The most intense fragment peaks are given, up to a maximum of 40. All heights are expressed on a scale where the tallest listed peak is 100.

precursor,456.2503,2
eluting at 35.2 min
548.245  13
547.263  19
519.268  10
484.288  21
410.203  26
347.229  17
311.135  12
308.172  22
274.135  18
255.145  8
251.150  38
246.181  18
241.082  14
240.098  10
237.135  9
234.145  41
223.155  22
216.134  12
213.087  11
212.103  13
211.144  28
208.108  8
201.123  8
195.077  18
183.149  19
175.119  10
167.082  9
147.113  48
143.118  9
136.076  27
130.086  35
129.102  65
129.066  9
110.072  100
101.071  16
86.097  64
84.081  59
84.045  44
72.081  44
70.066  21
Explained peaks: 147.113 y1 +K; 234.145 y2 +S; 347.229 y3 +L; 484.288 y4 +H; 129.102 y1-H2O; 130.086 y1-NH3; 216.134 y2-H2O; 240.098 b2-H2O; 241.082 b2-NH3; 311.135 b3-H2O; 410.203 b4-H2O; 547.263 b5-H2O; 548.245 b5-NH3; 274.135 b5-H2O++; 101.071 a1; 201.123 int(LS); 223.155 int(HL-CO); 237.135 int(VH); 251.150 int(HL); 308.172 int(AVH); 72.081 imm. V; 84.045 imm. E-H2O; 84.081 imm. K-NH3; 86.097 imm. L/I; 110.072 imm. H
Putative peptide: QEAVHLSK
Match probability: 0.99
Modifications: none
Calculated monoisotopic mass: 910.4872 Da
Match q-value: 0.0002
Protein's organism: Staphylococcus aureus

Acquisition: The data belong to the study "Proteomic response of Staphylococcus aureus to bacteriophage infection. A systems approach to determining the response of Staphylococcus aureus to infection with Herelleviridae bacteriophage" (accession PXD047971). Species of origin: Staphylococcus aureus. Cells were lysed with lysostaphin and deoxycholate, reduced with TCEP, alkylated with chloroacetamide, precipitated with chloroform-methanol, digested with trypsin and desalted on C18. Analysis was by nanoLC reversed-phase C18 on a Q Exactive HF-X with nano-ESI. Experimental condition: strain: SA191REV (sequence type 239); material: cells; medium: LB. Protein cleavage by trypsin.